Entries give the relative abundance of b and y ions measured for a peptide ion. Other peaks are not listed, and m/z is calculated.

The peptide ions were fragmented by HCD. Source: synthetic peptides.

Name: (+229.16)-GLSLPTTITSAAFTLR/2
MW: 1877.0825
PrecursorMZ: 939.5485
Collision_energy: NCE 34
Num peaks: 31
175.119 160 y1
287.192 170 b1
288.203 40 y2
389.251 30 y3
400.276 290 b2
487.308 729 b3
536.319 20 y4
600.392 759 b4
607.356 30 y5
639.856 20 y12++
678.393 40 y6
697.445 10 b5
765.425 50 y7
796.456 10 y15++
798.492 50 b6
866.473 130 y8
899.540 100 b7
979.557 70 y9
1012.624 70 b8
1080.605 70 y10
1113.672 30 b9
1181.652 50 y11
1200.704 30 b10
1271.741 30 b11
1278.705 999 y12
1342.778 50 b12
1391.789 120 y13
1478.821 160 y14
1489.846 20 b13
1590.894 10 b14
1591.905 40 y15

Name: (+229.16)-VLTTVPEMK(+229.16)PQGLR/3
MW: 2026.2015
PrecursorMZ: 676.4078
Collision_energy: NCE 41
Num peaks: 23
173.116 25 y3++
175.119 999 y1
288.203 49 y2
329.239 839 b1
345.224 62 y3
442.323 469 b2
473.283 37 y4
529.821 148 y7++
543.370 444 b3
570.336 444 y5
642.868 444 y9++
644.418 530 b4
692.403 111 y10++
729.444 111 b9++
743.486 271 b5
793.450 136 y12++
849.992 62 y13++
969.582 62 b7
1058.634 99 y7
1284.730 654 y9
1383.798 62 y10
1484.846 25 y11
1585.893 37 y12

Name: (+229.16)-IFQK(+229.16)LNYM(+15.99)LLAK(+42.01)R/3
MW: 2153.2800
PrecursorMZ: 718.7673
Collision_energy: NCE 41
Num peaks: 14
175.119 999 y1
343.254 889 b1
345.224 150 y2
416.262 280 y3
488.323 719 b4++
490.323 340 b2
529.346 260 y4
544.865 410 b5++
601.887 989 b6++
618.381 300 b3
642.430 320 y5
683.418 779 b7++
756.936 260 b8++
813.478 50 b9++

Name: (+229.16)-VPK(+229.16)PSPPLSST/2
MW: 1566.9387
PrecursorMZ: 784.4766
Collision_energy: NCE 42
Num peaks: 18
120.066 30 y1
207.098 30 y2
294.130 10 y3
329.239 979 b1
426.291 50 b2
484.321 749 b5++
504.266 160 y5
532.847 100 b6++
581.373 40 b7++
601.319 999 y6
637.915 120 b8++
681.431 50 b9++
688.351 30 y7
783.549 200 b3
785.404 90 y8
967.634 90 b5
1142.662 30 y9
1239.715 130 y10

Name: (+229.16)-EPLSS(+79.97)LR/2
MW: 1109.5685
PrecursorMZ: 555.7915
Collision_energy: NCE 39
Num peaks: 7
175.119 999 y1
288.203 290 y2
359.213 799 b1
456.266 150 b2
569.350 420 b3
656.382 30 b4
936.464 40 b6

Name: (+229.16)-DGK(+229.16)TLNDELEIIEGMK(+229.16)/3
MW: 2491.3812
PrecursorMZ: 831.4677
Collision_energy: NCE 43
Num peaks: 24
345.197 290 b1
376.276 519 y1
380.242 50 b3++
402.219 30 b2
430.766 100 b4++
487.308 70 b5++
507.316 130 y2
544.329 100 b6++
564.338 509 y3
601.843 999 b7++
666.364 549 b8++
693.380 330 y4
722.906 180 b9++
759.477 50 b3
787.427 250 b10++
806.464 190 y5
843.969 30 b11++
860.524 30 b4
919.548 50 y6
1048.591 70 y7
1087.651 20 b6
1161.675 10 y8
1202.678 50 b7
1331.721 20 b8

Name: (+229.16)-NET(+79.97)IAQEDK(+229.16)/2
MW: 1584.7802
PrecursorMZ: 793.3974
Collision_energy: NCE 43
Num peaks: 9
344.213 519 b1
376.276 999 y1
473.256 320 b2
491.303 200 y2
620.345 180 y3
748.404 140 y4
819.441 270 y5
932.525 80 y6
1113.539 40 y7

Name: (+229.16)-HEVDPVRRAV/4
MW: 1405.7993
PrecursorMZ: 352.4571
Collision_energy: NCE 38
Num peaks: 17
118.086 20 y1
184.118 290 b1++
189.123 10 y2
248.639 150 b2++
251.166 30 y4++
298.174 30 b3++
300.701 100 y5++
345.224 70 y3
349.227 999 y6++
355.687 130 b4++
367.229 749 b1
406.741 120 y7++
456.275 50 y8++
496.272 320 b2
520.796 30 y9++
595.340 20 b3
710.367 40 b4

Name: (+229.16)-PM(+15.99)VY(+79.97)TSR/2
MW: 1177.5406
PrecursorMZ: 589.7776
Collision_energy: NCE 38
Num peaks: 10
175.119 999 y1
262.151 230 y2
363.199 80 y3
474.258 100 b2
573.327 230 b3
606.228 110 y4
705.297 180 y5
816.356 130 b4
917.404 80 b5
1004.436 100 b6

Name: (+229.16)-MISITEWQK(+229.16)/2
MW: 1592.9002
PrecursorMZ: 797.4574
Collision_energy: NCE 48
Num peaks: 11
361.211 999 b1
376.276 270 y1
474.295 370 b2
504.334 110 y2
561.327 430 b3
674.411 80 b4
690.414 60 y3
775.459 70 b5
819.456 10 y4
904.501 40 b6
920.504 10 y5

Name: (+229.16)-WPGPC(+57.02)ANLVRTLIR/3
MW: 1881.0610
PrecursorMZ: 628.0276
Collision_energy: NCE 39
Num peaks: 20
175.119 490 y1
288.203 30 y2
379.256 10 y6++
401.287 20 y3
416.250 559 b1
435.798 10 y7++
492.819 10 y8++
502.335 70 y4
528.338 30 y9++
570.324 280 b3
608.353 10 y10++
656.880 60 y11++
685.390 90 y12++
690.874 20 b10++
733.917 999 y13++
741.398 20 b11++
797.940 80 b12++
854.482 60 b13++
898.444 20 b6
1012.487 30 b7

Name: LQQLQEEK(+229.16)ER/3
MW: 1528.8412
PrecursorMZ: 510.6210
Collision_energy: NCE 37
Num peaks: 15
175.119 210 y1
242.150 290 b2
304.162 20 y2
331.213 110 y3++
370.208 70 b3
395.735 150 y4++
460.256 180 y5++
524.285 330 y6++
580.827 539 y7++
644.857 999 y8++
661.419 20 y3
708.886 240 y9++
790.462 30 y4
1047.563 50 y6
1160.647 30 y7

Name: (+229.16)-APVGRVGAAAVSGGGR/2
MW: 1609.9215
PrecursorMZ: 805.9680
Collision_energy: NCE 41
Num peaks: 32
175.119 367 y1
232.140 41 y2
301.207 999 b1
346.183 122 y4
398.260 102 b2
433.215 143 y5
497.328 163 b3
504.811 71 b9++
532.284 82 y6
540.330 173 b10++
554.350 61 b4
557.807 41 y13++
589.864 92 b11++
603.321 112 y7
633.380 92 b12++
655.868 326 y15++
661.891 61 b13++
674.358 133 y8
690.401 133 b14++
710.451 143 b5
718.912 122 b15++
745.395 112 y9
802.417 489 y10
901.485 530 y11
937.578 41 b8
1008.615 61 b9
1079.652 143 b10
1178.721 71 b11
1265.753 71 b12
1310.729 61 y15
1322.774 41 b13
1379.796 51 b14

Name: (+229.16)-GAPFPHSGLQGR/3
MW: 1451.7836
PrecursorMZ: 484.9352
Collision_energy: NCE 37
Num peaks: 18
120.081 20 imm(F)
175.119 60 y1
232.140 30 y2
287.192 50 b1
358.229 909 b2
360.199 30 y3
377.701 150 y7++
418.734 50 b6++
426.228 90 y8++
455.282 120 b3
462.250 20 b7++
473.283 30 y4
490.761 20 b8++
530.305 210 y5
602.350 999 b4
617.337 689 y6
754.395 220 y7
851.448 110 y8